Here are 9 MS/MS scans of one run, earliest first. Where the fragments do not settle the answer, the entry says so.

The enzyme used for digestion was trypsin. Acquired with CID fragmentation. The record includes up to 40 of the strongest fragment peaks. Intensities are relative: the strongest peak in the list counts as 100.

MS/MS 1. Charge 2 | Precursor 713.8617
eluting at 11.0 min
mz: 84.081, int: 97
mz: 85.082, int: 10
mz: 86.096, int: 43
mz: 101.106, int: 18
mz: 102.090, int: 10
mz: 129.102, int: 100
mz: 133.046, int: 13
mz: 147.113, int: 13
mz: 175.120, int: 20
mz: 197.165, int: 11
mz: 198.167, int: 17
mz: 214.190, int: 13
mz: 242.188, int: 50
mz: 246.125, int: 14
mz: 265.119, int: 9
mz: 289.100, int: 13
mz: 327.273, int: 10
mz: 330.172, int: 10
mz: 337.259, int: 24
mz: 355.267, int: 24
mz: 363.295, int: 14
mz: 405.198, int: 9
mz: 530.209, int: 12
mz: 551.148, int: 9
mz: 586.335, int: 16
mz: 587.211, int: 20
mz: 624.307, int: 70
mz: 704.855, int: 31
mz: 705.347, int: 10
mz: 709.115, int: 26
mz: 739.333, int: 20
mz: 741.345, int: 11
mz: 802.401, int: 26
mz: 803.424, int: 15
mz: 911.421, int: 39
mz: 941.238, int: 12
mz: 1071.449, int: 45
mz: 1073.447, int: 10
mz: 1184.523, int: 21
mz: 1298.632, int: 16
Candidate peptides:
1. KILQTC[+57.0215]YDDAAK with an M+1 precursor (less likely)
Matched peaks:
  129.102 y(1)-H2O
  84.081 immonium K-NH3
  242.188 b(2)
  1071.449 y(9)
  86.096 immonium L/I
  704.855 precursor-NH3++
  355.267 b(3)
  337.259 b(3)-H2O
  1184.523 y(10)
  101.106 a(1)
  214.190 a(2)
  147.113 y(1)
  327.273 a(3)

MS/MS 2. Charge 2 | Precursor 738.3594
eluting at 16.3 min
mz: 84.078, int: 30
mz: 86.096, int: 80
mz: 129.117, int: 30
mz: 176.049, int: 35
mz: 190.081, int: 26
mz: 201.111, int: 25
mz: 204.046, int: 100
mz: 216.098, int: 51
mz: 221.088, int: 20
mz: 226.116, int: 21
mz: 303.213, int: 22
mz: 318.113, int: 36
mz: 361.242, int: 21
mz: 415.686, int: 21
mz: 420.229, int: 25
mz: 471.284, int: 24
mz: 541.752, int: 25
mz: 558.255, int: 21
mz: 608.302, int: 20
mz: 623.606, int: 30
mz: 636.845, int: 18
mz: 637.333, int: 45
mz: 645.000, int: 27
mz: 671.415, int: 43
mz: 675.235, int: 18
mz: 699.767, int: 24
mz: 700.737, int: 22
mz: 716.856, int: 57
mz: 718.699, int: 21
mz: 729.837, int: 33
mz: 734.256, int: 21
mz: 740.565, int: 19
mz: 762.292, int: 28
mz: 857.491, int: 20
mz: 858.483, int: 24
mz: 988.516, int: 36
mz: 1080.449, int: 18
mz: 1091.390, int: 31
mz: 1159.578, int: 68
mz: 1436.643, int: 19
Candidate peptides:
1. [+43.0058]-C[+57.0215]IGNMGEPASLKR (highly likely)
Matched peaks:
  204.046 b(1)
  86.096 immonium L/I
  1159.578 y(11)
  671.415 y(6)
  318.113 internal MGE
  988.516 y(9)
  176.049 a(1)
  729.837 precursor-NH3++
  303.213 y(2)
  857.491 y(8)
  636.845 y(12)++

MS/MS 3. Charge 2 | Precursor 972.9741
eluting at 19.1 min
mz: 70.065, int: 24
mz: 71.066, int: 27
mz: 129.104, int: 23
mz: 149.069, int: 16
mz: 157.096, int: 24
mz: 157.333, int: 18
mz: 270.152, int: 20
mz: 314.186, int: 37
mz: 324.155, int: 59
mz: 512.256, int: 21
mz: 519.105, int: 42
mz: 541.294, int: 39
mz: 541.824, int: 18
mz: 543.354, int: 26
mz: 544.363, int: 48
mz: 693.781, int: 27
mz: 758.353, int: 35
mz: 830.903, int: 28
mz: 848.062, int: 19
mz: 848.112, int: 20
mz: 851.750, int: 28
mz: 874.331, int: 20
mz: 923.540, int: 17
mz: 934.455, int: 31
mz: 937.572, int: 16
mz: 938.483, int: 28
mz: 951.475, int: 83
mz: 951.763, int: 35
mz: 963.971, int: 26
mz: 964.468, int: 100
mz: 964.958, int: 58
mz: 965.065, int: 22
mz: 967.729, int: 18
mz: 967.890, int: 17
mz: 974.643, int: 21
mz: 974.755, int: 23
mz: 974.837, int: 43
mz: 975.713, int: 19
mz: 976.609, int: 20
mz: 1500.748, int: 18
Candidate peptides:
1. [+43.0058]-IETNPC[+57.0215]REETEIVVGR (less likely)
Matched peaks:
  964.468 precursor-NH3++
  314.186 y(3)-NH3
  758.353 b(12)++
  963.971 precursor-H2O++
  543.354 y(5)
  70.065 immonium P
  157.096 b(1)
  129.104 a(1)

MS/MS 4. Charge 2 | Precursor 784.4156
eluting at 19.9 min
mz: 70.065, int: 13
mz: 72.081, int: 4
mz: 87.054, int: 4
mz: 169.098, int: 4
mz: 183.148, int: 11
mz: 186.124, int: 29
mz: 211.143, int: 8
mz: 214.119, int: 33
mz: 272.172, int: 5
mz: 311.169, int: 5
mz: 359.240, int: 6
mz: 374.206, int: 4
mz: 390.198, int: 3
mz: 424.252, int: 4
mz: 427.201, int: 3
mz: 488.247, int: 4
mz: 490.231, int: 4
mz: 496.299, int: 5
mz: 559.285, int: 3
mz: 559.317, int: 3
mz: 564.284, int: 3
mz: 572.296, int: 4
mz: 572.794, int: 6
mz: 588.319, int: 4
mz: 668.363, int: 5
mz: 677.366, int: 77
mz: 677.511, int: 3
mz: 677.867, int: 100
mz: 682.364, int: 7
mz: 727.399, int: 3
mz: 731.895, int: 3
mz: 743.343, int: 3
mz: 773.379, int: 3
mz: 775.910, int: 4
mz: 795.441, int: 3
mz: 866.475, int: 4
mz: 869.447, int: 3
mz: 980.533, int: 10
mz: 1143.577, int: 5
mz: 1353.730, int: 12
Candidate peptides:
1. NVPLYNAIGEHALR with an M+1 precursor (highly likely)
Matched peaks:
  677.867 y(12)++ M+1
  677.366 y(12)++
  214.119 b(2)
  186.124 a(2)
  70.065 immonium P
  1353.730 y(12)
  183.148 internal PL-CO
  980.533 y(9)
  211.143 internal PL
  682.364 y(6)
  572.794 y(10)++ M+1
  359.240 y(3)
  1143.577 y(10)
  496.299 y(4)
  311.169 b(3)
  668.363 y(12)-H2O++
  72.081 immonium V
  488.247 internal PLYN
  374.206 internal PLY
  87.054 a(1)
  424.252 b(4)
  866.475 y(8)
  572.296 y(10)++
  559.285 internal PLYNA
  795.441 y(7)

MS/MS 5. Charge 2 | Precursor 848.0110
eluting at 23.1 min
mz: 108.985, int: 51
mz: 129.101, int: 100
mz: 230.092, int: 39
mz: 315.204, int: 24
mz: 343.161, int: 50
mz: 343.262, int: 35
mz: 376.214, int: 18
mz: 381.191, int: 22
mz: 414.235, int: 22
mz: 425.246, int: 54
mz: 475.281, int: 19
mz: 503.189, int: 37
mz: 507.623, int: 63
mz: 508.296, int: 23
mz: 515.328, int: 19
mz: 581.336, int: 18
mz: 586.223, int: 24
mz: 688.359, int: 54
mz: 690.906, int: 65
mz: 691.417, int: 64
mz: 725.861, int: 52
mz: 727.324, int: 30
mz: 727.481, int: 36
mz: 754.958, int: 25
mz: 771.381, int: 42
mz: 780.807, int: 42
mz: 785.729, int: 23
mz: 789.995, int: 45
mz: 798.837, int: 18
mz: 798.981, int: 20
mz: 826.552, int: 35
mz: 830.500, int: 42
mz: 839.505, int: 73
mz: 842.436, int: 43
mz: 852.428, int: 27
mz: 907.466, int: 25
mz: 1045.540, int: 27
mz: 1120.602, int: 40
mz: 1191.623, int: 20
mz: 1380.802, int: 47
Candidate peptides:
1. VSKPTLNEVVIVGAIR (highly likely)
Matched peaks:
  839.505 precursor-NH3++
  690.906 y(13)++
  343.161 internal NEV
  1380.802 y(13)
  727.481 y(7)
  826.552 y(8)
  754.958 y(14)++
  315.204 b(3)
  414.235 internal SKPT
  515.328 y(5)

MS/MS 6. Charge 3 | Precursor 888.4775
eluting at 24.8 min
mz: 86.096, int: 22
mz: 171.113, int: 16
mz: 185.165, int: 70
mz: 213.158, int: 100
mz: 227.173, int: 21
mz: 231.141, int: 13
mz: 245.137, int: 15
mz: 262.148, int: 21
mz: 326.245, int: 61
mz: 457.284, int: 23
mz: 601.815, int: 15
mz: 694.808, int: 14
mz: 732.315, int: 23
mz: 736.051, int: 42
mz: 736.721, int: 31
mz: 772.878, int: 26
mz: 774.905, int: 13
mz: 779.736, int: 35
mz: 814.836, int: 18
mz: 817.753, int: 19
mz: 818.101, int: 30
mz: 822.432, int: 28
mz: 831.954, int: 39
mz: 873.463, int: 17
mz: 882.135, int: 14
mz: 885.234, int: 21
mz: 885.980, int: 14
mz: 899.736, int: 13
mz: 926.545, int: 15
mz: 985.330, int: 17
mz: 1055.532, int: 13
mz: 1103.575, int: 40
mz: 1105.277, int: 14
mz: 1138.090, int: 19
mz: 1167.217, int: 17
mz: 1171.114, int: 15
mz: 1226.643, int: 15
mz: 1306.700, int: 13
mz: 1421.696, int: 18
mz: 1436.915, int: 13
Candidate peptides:
1. IVLMPVHTDADIDKIQLEIQAGSR with an M+1 precursor (about even)
Matched peaks:
  213.158 b(2)
  185.165 a(2)
  326.245 b(3)
  1103.575 y(20)++
  779.736 y(21)+++
  822.432 b(15)-H2O++
  457.284 b(4)
  86.096 immonium L/I
  262.148 y(2)
  873.463 y(8)
  882.135 precursor-H2O+++
  774.905 b(14)++

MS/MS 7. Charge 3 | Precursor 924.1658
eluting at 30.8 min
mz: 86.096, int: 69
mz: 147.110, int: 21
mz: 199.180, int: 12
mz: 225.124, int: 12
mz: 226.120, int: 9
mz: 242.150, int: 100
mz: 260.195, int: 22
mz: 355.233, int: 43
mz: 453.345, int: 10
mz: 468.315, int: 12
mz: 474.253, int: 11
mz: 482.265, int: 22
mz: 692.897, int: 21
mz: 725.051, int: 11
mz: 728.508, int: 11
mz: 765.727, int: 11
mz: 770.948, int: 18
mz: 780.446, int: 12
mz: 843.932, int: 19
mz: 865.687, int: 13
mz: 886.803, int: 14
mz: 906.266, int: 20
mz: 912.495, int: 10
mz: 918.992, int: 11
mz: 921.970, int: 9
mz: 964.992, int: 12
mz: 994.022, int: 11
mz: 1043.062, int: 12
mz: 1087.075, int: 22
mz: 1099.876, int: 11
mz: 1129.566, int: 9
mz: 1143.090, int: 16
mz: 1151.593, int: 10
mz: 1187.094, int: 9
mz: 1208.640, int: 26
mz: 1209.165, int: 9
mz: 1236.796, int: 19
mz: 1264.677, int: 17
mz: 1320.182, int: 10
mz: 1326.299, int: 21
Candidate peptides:
1. LQLLEPFDKWDGKDLEDLQILIK with an M+1 precursor (highly likely)
Matched peaks:
  242.150 b(2)
  86.096 immonium L/I
  355.233 b(3)
  1087.075 y(18)++
  260.195 y(2)
  147.110 y(1)
  692.897 y(12)++
  1264.677 y(21)++
  1143.090 y(19)-NH3++
  225.124 b(2)-NH3
  468.315 b(4)
  1151.593 y(19)++
  1320.182 y(22)-NH3++

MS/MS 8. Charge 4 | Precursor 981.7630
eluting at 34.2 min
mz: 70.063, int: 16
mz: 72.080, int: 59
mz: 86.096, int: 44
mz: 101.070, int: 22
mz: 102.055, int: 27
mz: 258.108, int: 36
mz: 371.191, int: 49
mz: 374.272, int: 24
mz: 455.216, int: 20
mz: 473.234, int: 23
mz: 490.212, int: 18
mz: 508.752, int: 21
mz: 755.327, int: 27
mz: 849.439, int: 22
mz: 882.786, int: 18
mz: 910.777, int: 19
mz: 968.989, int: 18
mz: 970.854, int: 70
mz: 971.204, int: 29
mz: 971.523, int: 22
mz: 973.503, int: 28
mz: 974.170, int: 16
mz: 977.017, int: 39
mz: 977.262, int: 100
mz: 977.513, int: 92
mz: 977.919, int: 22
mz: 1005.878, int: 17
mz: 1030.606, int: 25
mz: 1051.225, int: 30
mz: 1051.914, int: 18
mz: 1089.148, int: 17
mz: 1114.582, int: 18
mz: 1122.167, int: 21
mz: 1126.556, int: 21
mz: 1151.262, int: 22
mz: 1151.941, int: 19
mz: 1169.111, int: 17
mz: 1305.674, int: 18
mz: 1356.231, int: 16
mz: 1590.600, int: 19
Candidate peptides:
1. QELTNWEIAQTVLVALHSSSPTQEVMEEATLIVKK with an M+1 precursor (less likely)
2. QELTNWEIAQTVLVALHSSSPTQ[+0.9840]EVMEEATLIVKK (less likely)
3. QELTN[+0.9840]WEIAQTVLVALHSSSPTQEVMEEATLIVKK (less likely)
4. QELTNWEIAQ[+0.9840]TVLVALHSSSPTQEVMEEATLIVKK (less likely)
Matched peaks for the first candidate:
  977.262 precursor-NH3++++
  977.513 precursor-NH3++++ M+1
  72.080 immonium V
  371.191 b(3)
  86.096 immonium L/I
  977.017 precursor-H2O++++
  258.108 b(2)
  1051.225 y(29)+++
  102.055 immonium E
  755.327 b(6)-NH3
  1030.606 y(9)
  374.272 y(3)
  1151.262 y(31)+++
  101.070 a(1)
  455.216 b(4)-NH3
  70.063 immonium P

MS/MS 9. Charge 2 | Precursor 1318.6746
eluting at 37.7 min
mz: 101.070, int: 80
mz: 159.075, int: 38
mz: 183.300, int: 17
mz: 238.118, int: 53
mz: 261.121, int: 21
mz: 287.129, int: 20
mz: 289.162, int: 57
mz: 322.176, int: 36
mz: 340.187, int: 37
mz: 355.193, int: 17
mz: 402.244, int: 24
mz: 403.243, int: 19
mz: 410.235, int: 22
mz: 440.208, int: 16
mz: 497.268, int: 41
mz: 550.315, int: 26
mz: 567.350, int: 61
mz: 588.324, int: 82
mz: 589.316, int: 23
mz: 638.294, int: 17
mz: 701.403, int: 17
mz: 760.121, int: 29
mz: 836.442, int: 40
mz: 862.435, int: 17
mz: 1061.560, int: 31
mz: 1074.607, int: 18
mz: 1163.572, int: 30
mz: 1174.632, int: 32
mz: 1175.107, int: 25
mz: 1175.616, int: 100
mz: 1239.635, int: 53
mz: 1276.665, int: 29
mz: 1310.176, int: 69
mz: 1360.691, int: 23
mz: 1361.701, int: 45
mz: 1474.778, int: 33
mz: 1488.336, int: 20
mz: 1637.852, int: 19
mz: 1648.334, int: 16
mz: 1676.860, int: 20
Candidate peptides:
1. SAQPLPEIYYIEGTLQ[+0.9840]MIWINR (about even)
Matched peaks:
  1175.616 y(9)
  588.324 y(4)
  101.070 immonium Q
  1310.176 precursor-NH3++
  289.162 y(2)
  1239.635 y(20)++
  1361.701 y(11)
  497.268 b(5)
  836.442 b(8)
  159.075 b(2)
  340.187 internal LPE
  322.176 internal LPE-H2O
  1474.778 y(12)
  402.244 y(3)
  410.235 internal AQPL
  1637.852 y(13)
  701.403 y(5)